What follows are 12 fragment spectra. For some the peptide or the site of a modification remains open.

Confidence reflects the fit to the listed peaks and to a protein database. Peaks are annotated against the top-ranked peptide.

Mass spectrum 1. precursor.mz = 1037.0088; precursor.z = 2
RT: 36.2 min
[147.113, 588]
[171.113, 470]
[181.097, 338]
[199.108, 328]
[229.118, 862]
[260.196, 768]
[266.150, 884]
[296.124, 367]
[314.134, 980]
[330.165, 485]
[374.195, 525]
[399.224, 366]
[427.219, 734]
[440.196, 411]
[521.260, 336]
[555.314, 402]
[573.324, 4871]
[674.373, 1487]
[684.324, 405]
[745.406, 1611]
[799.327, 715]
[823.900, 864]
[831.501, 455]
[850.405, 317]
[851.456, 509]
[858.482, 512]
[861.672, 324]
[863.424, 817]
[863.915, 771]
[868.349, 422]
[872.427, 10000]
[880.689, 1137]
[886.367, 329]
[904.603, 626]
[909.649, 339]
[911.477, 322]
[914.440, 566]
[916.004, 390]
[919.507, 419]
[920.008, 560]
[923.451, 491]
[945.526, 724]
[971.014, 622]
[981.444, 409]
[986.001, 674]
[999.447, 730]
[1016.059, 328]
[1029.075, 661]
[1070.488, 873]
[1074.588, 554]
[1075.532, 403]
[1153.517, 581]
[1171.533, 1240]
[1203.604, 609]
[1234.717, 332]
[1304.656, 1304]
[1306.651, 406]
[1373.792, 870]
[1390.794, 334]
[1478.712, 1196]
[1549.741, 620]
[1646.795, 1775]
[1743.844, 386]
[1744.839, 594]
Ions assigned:
147.11 y1+
171.11 int TP-CO
181.10 int TP-H2O
199.11 int TP
229.12 b2+
260.20 y2+
266.15 int PPA
296.12 int DTP-H2O
314.13 int DTP
330.17 b3+
399.22 a4+
427.22 b4+
440.20 int PPAC(pam)
555.31 y5-H2O+
573.32 y5+
674.37 y6+
745.41 y7+
823.90 y15++
863.42 y16-H2O++
863.92 y16-NH3++
872.43 y16++
914.44 y17-NH3++
945.53 y9+
981.44 b9-H2O+
999.45 b9+
1203.60 y11+
1304.66 y12+
1478.71 y13+
1549.74 y14+
1646.80 y15+
1743.84 y16+
1744.84 y16+ isotope
Proposed sequence: IDTPPAC(pam)TEESIATPSEIK (90%)
Protein match: Pre-mRNA cleavage complex 2 protein Pcf11 (PCF11, O94913)

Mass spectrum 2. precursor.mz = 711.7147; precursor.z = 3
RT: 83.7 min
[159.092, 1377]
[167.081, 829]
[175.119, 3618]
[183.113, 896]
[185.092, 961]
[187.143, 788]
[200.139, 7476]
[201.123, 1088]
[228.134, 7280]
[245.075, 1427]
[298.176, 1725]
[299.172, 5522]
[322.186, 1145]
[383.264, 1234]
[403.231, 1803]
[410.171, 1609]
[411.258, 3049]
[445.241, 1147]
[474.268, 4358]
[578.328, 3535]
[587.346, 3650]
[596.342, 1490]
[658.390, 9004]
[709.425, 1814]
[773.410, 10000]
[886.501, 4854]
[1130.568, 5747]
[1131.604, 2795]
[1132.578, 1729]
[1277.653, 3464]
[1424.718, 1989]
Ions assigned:
167.08 int PS-H2O
175.12 y1+
183.11 int SI-H2O
185.09 int PS
200.14 a2+
201.12 int SI
228.13 b2+
245.08 int DE
298.18 int PSI
299.17 b3+
403.23 y3+
410.17 int FFD
411.26 int PSII
474.27 y4+
578.33 b6-H2O+
587.35 y5+
596.34 b6+
658.39 y6+
709.43 b7+
773.41 y7+
886.50 y8+
1130.57 y10+
1277.65 y11+
1424.72 y12+
Proposed sequence: (cam)-AVAPSIIFFDELDALAVER (70%); else something unlisted (30%)

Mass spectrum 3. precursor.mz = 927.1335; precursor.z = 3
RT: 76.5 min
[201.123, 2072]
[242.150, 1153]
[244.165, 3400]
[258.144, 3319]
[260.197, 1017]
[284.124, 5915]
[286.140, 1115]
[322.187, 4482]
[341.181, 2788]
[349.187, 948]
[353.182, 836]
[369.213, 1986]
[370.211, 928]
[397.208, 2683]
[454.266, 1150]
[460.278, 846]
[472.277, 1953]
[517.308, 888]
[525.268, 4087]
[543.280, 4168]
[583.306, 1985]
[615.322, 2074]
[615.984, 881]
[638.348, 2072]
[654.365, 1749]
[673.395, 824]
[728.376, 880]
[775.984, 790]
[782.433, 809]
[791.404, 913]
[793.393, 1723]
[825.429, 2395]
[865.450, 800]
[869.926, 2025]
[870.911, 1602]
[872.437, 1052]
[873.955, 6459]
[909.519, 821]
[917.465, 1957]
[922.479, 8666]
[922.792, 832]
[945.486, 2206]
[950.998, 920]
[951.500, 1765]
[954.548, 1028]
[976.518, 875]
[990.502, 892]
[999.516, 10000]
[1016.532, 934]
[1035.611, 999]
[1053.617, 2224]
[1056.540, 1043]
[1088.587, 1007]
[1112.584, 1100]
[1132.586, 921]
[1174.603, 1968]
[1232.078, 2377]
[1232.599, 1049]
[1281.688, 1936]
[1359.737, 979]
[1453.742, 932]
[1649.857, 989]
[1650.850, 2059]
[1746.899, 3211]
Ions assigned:
517.31 y4+
654.37 b5+
673.40 y6+
917.47 y8+
945.49 b7+
999.52 y9-NH3+
1016.53 y9+
1174.60 y11+
Proposed sequence: (cam)-C(cam)PLLIQYVNNEGFSAVEDGVLTQR (35%); else something unlisted (65%)

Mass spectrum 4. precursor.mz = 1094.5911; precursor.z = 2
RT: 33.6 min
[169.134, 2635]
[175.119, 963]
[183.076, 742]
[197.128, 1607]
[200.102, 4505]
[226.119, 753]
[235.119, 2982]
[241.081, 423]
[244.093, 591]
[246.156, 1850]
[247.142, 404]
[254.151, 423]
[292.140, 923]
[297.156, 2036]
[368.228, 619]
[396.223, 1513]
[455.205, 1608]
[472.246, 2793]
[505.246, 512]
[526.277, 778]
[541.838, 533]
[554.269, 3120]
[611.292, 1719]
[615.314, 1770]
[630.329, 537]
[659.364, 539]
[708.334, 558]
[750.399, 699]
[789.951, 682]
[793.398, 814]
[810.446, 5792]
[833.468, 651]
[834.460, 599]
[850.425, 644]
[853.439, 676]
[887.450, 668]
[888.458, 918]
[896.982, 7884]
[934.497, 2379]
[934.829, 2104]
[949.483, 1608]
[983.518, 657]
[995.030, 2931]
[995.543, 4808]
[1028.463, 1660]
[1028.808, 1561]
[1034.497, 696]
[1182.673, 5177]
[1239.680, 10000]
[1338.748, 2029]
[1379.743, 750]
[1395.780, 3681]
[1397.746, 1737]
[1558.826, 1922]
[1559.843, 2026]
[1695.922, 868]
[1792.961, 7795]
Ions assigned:
169.13 int PV-CO
175.12 y1+
183.08 b2-NH3+
197.13 int PV
200.10 b2+
226.12 int QP
235.12 int PH
246.16 y2+
254.15 int GVP
297.16 b3+
368.23 a4+
396.22 b4+
455.21 int PHYG
472.25 y4+
554.27 int PHYGV
630.33 b6+
793.40 b7+
810.45 y7+
850.43 b8+
888.46 y15-NH3++
896.98 y15++
949.48 b9+
995.03 y17++
1239.68 y10+
1338.75 y11+
1395.78 y12+
1558.83 y13+
1695.92 y14+
1792.96 y15+
Proposed sequence: AQPVPHYGVPFK(cam)PQIPEAR (70%); else something unlisted (30%)

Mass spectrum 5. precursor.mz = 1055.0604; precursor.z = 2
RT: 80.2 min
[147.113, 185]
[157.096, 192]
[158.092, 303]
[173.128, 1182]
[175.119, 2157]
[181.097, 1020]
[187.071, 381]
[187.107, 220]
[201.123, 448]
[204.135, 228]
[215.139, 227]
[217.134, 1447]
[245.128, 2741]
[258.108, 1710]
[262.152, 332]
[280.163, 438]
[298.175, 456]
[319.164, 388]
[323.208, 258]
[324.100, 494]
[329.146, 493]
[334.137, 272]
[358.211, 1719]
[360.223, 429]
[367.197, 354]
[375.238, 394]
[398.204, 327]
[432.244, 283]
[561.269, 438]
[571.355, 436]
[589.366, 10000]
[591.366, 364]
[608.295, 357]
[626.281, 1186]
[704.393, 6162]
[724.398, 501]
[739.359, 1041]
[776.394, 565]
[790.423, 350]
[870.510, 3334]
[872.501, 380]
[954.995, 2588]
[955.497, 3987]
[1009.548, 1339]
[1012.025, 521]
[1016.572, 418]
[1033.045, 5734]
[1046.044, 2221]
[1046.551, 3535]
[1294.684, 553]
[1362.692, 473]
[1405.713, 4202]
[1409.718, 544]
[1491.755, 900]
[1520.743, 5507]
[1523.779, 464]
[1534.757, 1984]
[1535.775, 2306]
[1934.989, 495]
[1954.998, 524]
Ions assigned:
158.09 y1-NH3+
173.13 a2+
175.12 y1+
201.12 b2+
215.14 int TI
217.13 int PF-CO
245.13 int PF
262.15 y2+
280.16 b3-H2O+
298.18 b3+
358.21 y3-NH3+
375.24 y3+
571.36 y5-H2O+
589.37 y5+
704.39 y6+
776.39 y14++
955.00 y17++
955.50 y17++ isotope
1046.04 precursor-H2O++
1046.55 precursor-H2O++ isotope
1405.71 b13+
1520.74 b14+
1534.76 y14-NH3+
1934.99 b18+
Proposed sequence: TVPFLPLLGGC(cam)IDDTILSR with a sodium ion in place of a proton (+21.982 Da); the site is not settled (40%); else something unlisted (60%)

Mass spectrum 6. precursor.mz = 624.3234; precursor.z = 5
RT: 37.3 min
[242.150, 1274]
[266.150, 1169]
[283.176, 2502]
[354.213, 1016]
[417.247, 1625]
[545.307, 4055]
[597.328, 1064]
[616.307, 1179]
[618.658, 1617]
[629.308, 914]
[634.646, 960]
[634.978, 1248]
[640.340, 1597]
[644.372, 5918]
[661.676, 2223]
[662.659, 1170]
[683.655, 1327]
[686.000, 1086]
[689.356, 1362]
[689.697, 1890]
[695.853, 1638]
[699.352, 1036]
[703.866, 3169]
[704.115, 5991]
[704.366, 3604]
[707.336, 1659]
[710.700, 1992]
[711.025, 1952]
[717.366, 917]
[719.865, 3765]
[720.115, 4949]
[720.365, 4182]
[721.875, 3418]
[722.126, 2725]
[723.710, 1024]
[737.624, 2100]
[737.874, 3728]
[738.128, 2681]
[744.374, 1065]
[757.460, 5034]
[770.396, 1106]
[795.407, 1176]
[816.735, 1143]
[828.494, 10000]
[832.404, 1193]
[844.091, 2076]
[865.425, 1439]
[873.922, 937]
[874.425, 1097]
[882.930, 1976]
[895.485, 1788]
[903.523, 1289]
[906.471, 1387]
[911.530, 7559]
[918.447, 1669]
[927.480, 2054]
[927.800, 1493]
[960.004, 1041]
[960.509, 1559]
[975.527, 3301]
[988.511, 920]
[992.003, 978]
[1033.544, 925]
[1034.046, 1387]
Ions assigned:
242.15 b3+
354.21 int APK(cam)
417.25 y3+
545.31 y4+
618.66 y16+++
644.37 y5+
661.68 y17+++
710.70 y18+++
721.88 y12++
744.37 y19+++
757.46 y6+
770.40 y13++
828.49 y7+
865.43 y22+++
895.49 y16-CH4SO++
911.53 y8-CH4SO+
927.48 y16++
960.00 y17-CH4SO++
960.51 a9+
975.53 y8+
988.51 b9+
992.00 y17++
Proposed sequence: GLAPK(cam)FDTTFESARPTQTHM(ox)ALVQLER (40%); else GLAPKFD(cam)TTFESARPTQTHM(ox)ALVQLER (20%); else (cam)-GLAPKFDTTFESARPTQTHM(ox)ALVQLER (10%); else something unlisted (30%)

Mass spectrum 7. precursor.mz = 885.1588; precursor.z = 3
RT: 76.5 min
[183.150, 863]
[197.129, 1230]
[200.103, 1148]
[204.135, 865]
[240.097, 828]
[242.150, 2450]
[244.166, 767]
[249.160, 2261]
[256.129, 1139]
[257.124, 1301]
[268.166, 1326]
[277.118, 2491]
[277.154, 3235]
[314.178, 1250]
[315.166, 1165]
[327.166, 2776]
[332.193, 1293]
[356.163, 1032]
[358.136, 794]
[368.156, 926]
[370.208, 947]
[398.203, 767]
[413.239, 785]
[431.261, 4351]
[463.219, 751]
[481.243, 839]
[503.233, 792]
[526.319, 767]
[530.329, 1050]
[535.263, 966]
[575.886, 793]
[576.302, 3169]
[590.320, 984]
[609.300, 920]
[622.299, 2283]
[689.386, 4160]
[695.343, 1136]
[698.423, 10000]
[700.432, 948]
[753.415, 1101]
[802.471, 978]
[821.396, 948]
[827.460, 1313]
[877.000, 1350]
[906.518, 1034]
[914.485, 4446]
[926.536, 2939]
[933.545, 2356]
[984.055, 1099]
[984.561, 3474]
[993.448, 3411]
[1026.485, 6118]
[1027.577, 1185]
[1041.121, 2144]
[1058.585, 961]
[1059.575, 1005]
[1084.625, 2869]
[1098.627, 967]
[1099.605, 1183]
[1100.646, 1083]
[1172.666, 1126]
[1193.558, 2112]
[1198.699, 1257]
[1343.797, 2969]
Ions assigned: no ion series assigned
Proposed sequence: not identified

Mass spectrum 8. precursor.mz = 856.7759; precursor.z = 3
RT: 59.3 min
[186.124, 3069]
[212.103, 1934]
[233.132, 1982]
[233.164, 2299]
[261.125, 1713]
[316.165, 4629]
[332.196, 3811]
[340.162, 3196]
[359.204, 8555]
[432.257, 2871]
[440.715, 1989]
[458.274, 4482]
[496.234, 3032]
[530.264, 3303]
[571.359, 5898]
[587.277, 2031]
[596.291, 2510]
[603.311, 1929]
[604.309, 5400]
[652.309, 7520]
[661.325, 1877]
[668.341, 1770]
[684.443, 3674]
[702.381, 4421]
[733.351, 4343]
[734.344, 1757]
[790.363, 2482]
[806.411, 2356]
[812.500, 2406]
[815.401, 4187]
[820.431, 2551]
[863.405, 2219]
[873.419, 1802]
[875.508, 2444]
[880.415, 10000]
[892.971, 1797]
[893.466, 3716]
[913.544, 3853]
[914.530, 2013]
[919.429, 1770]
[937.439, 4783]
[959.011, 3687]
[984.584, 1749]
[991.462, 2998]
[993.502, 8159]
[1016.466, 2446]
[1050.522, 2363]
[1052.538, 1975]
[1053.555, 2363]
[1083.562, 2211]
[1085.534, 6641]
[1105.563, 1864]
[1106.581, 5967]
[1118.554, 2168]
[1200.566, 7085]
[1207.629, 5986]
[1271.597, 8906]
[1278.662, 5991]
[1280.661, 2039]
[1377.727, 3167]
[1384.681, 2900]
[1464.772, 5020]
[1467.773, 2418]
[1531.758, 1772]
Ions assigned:
186.12 int KG
212.10 int PN
316.17 b2-NH3+
340.16 int PNQ
432.26 y3+
440.72 y7++
496.23 b8++
530.26 y4-NH3+
587.28 y5-NH3+
596.29 b10++
604.31 y5+
652.31 b5+
733.35 y6+
863.41 b7+
880.42 y7+
959.01 y17++
991.46 b8+
993.50 y8+
1106.58 y9+
1118.55 y20++
1207.63 y10+
1278.66 y11+
1377.73 y12+
1464.77 y13+
Proposed sequence: (cam)-FKGFDPNQLSVATLLFEGDREK (45%); else FK(cam)GFDPNQLSVATLLFEGDREK (25%); else something unlisted (30%)

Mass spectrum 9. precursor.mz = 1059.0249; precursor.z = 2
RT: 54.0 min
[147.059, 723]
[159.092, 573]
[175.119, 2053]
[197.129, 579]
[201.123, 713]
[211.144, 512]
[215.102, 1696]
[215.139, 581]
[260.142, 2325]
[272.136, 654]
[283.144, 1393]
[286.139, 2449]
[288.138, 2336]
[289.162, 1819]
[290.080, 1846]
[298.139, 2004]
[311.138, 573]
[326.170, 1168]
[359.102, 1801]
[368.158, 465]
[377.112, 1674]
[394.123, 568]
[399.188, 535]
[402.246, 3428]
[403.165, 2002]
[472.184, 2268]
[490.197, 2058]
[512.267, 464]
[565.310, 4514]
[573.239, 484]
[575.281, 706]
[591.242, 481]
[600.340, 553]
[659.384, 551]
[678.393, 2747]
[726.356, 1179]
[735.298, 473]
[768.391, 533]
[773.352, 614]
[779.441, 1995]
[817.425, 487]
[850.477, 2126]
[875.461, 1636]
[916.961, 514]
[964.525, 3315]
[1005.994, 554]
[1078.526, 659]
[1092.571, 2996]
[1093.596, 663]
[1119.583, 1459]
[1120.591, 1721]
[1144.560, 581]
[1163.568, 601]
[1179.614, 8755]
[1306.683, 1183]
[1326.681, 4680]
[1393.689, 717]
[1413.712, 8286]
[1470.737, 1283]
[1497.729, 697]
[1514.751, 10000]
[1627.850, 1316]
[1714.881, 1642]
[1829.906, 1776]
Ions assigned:
175.12 y1+
197.13 int LT-H2O
201.12 int SL
215.14 int LT
260.14 a2+
272.14 y2-NH3+
288.14 b2+
289.16 y2+
290.08 int C(pam)D
359.10 int C(pam)DS-H2O
377.11 int C(pam)DS
402.25 y3+
403.17 b3+
472.18 b4-H2O+
490.20 b4+
565.31 y4+
678.39 y5+
773.35 b7-H2O+
779.44 y6+
850.48 y7+
964.53 y8+
1092.57 y9+
1179.61 y10+
1326.68 y11+
1413.71 y12+
1497.73 y13-NH3+
1514.75 y13+
1627.85 y14+
1714.88 y15+
1829.91 y16+
Proposed sequence: LC(pam)DSLTSFSQNATLYLNR (75%); else something unlisted (25%)

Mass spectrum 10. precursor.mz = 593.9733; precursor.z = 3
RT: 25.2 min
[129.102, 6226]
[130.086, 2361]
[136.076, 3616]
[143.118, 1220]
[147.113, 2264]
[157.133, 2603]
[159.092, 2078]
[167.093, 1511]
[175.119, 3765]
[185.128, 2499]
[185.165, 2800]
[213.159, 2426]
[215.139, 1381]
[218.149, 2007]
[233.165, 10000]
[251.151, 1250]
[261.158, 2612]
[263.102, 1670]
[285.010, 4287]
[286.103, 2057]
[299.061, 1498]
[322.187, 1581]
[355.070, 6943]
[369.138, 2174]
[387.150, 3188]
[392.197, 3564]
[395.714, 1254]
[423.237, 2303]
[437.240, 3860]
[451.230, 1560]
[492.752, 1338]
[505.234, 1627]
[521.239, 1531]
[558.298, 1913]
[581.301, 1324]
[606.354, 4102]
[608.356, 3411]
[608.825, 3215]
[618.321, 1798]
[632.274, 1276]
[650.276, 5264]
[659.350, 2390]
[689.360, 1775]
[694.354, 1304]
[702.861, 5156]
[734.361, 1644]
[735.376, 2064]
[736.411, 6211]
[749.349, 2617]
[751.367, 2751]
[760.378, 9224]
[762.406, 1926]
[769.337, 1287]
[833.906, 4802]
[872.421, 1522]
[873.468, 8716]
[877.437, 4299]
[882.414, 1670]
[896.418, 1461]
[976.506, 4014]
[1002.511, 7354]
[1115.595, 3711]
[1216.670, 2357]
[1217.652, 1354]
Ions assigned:
175.12 y1+
215.14 int TL
233.17 a2+
261.16 b2+
263.10 int FD
322.19 y2+
423.24 y3+
437.24 y6++
492.75 y7-H2O++
558.30 y8++
608.36 y4+
608.83 y9++
659.35 y10++
694.35 y11-NH3++
702.86 y11++
736.41 y5+
751.37 y12-H2O++
760.38 y12++
833.91 y13++
873.47 y6+
1002.51 y7+
1115.60 y8+
Proposed sequence: LFDSTTLEHQK(cam)TFR (90%)
Protein match: Eukaryotic translation initiation factor 3 subunit I (EIF3I, Q13347)

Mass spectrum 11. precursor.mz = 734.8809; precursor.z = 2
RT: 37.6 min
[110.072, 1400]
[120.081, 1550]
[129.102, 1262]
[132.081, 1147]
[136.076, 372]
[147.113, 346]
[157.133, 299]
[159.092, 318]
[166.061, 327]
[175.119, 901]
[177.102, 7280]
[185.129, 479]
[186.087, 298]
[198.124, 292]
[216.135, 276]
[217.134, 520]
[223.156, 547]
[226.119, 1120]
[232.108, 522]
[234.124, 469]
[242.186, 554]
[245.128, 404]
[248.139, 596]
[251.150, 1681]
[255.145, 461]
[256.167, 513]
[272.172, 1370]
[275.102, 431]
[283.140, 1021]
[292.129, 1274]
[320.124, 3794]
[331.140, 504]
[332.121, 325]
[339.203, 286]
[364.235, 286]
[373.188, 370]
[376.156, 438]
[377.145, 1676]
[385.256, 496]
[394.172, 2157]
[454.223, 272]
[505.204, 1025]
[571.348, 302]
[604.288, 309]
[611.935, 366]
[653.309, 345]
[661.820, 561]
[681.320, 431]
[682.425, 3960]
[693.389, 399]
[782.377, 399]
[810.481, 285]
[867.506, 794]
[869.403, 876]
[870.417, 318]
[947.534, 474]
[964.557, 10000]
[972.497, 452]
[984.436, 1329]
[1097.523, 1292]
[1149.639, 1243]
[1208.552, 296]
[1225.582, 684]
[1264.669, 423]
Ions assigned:
120.08 immonium F
175.12 y1+
177.10 a1+
186.09 int GQ
198.12 int QP-CO
226.12 int QP
255.15 y2-NH3+
272.17 y2+
283.14 int GQP
292.13 a2+
320.12 b2+
377.15 b3+
385.26 y3+
505.20 b4+
682.43 y6+
810.48 y7+
867.51 y8+
947.53 y9-NH3+
964.56 y9+
1149.64 y11+
1264.67 y12+
Proposed sequence: (cam)-FDGQPGQPSLLPR (85%); else something unlisted (15%)
Protein match: Pre-mRNA cleavage complex 2 protein Pcf11 (PCF11, O94913)

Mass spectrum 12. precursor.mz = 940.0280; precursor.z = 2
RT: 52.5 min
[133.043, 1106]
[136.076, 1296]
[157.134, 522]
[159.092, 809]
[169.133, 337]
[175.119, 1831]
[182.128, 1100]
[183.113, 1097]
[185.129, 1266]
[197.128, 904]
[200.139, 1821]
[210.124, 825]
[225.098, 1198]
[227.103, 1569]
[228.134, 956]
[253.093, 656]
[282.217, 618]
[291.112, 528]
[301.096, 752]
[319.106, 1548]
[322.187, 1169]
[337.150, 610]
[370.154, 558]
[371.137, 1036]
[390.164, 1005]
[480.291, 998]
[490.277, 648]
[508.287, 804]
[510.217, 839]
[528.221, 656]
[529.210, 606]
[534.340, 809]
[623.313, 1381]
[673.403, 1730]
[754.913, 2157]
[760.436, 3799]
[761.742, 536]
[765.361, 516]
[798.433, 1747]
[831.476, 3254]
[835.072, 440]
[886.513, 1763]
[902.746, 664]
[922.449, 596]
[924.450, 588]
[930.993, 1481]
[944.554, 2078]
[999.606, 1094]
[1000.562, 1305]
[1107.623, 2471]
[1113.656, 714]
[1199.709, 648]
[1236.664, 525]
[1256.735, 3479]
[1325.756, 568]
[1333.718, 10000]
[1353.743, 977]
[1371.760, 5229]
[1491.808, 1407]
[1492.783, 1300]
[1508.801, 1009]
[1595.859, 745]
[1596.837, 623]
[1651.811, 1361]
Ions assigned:
157.13 a2+
175.12 y1+
185.13 b2+
480.29 a5+
490.28 b5-H2O+
508.29 b5+
623.31 b6+
673.40 y6+
754.91 y14++
798.43 y15++
886.51 y8+
999.61 y9+
1199.71 y11+
1256.74 y12+
1353.74 y13-H2O+
1371.76 y13+
1491.81 y14-NH3+
1508.80 y14+
1595.86 y15+
Proposed sequence: ALVSHN(deam)GSLINVGSLLQR (99%)
Protein match: Cell cycle and apoptosis regulator protein 2 (CCAR2, Q8N163)

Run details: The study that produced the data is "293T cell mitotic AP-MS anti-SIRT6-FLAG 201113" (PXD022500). The sample analysed here came from Homo sapiens. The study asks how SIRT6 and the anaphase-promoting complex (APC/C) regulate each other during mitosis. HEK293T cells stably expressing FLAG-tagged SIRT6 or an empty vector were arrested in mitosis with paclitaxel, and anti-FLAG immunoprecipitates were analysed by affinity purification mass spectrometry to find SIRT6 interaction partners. Sample conditions: strain: HEK293T; material: cells; treatment: paclitaxel (mitotic arrest); time: mitosis; medium: DMEM with 10% fetal bovine serum; extract: anti-FLAG immunoprecipitation, in-gel digest. Protein digestion was performed with trypsin. Spectra from Q Exactive HF, fragmentation method HCD.